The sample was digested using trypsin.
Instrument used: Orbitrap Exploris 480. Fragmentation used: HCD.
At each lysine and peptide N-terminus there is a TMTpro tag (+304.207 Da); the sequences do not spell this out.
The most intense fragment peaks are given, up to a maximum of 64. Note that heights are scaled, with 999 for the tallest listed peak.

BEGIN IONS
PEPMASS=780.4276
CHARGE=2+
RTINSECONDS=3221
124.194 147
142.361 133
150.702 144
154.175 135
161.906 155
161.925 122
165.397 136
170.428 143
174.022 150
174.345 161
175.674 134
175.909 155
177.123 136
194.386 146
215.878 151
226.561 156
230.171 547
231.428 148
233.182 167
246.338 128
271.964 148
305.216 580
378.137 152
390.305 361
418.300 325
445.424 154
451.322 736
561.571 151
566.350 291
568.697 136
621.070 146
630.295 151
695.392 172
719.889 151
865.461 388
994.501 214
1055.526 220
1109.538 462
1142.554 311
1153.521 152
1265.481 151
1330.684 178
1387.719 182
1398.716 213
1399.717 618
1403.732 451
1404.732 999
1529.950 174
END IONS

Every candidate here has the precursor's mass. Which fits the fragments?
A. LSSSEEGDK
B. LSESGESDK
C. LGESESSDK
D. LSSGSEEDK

LSSGSEEDK, labeled D. The counts of b and y ions that match are 7 for A, 7 for B, 6 for C and 9 for D.

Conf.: 0.99
What each peak is: {"305.22": "tag ion", "390.31": "a1", "418.30": "b1", "451.32": "y1", "566.35": "y2", "695.39": "y3", "865.46": "b6", "994.50": "b7", "1055.53": "y7", "1109.54": "b8", "1142.55": "y8"}